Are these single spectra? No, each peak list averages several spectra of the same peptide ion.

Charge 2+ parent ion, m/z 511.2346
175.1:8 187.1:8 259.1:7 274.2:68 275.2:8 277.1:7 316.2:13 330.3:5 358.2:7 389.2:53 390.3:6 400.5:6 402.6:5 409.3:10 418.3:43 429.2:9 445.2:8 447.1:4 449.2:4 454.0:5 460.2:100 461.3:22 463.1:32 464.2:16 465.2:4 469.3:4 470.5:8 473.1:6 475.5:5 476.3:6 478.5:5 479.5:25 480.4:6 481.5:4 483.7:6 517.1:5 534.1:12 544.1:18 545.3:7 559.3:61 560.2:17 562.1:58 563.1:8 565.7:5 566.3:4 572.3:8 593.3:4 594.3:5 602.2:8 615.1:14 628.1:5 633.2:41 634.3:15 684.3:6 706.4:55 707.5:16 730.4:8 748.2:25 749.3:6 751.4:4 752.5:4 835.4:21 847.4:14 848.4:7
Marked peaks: y_1 +R 175.1; y_2 +V 274.2; y_3 +D 389.2; y_4 +A 460.2; y_5 +V 559.3; y_6 +M[Oxidation] 706.4; y_7 +E 835.4; y_7^2 418.3; b_2 +DA 187.1; b_3 +E 316.2; b_4 +M[Oxidation] 463.1; b_5 +V 562.1; b_6 +A 633.2; b_7 +D 748.2; b_8 +V 847.4; y_7-H2O^2 409.3; b_5-H2O 544.1; y_3 M+1 390.3; y_4 M+1 461.3; y_5 M+1 560.2; b_5 M+1 563.1; b_6 M+1 634.3; y_6 M+1 707.5; b_7 M+1 749.3; b_8 M+1 848.4
Best hit: DAEM[Oxidation]VADVR (confident, 99%)
Chemical formula: C40H68N12O17S
Share of listed intensity explained: 73%
Backbone bonds with an ion: 7 of 8
From protein: Adenosylmethionine-8-amino-7-oxononanoate aminotransferase (bioA, P12995)

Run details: The sample was prepared from Escherichia coli. Fragmentation by CID. The fragment scans are low resolution (about ±0.5 m/z).